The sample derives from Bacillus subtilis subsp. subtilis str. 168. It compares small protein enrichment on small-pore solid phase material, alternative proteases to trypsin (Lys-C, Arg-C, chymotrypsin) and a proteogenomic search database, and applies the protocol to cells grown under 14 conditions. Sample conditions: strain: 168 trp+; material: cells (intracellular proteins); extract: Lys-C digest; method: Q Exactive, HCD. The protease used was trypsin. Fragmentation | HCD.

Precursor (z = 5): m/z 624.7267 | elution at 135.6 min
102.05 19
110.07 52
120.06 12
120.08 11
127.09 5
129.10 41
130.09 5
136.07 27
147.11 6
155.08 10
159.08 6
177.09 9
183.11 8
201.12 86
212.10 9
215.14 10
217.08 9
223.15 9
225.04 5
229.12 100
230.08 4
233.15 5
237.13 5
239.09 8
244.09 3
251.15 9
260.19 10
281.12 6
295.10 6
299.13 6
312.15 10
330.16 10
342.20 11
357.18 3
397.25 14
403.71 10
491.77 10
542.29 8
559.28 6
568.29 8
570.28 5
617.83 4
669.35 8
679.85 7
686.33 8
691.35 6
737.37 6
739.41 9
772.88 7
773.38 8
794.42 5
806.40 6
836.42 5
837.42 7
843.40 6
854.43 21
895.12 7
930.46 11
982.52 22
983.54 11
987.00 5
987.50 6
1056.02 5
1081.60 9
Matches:
- VELPGGSTGLVHISEVADNYVKDINDHLK, confident
Modifications: none | Calculated mass: 3118.5935 Da | Mass error: +1.2 ppm | Backbone bonds with an ion: 14 of 28 | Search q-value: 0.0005 | Source protein: Uncharacterized protein YabR (yabR, P37560) | Residues: 23-51 | Cleavage: one end was not made by the enzyme
Peak annotations: 102.05 imm. E, 110.07 imm. H, 127.09 int(PG-CO), 129.10 y1-H2O, 130.09 y1-NH3, 136.07 imm. Y, 147.11 y1, 155.08 int(PG), 159.08 int(TG), 201.12 a2, 212.10 int(PGG), 217.08 int(SE), 223.15 int(HI-CO), 229.12 b2, 230.08 int(DN), 237.13 int(VH), 251.15 int(HI), 260.19 y2, 299.13 int(PGGS), 312.15 int(ISE-H2O), 330.16 int(ISE), 342.20 b3, 397.25 y3, 491.77 y8^2, 679.85 y11^2, 737.37 y12^2, 739.41 y6, 772.88 y13^2, 773.38 y13^2 iso1, 836.42 y7-H2O, 854.43 y7, 930.46 y16^2, 982.52 y8, 987.00 y17^2, 987.50 y17^2 iso1, 1081.60 y9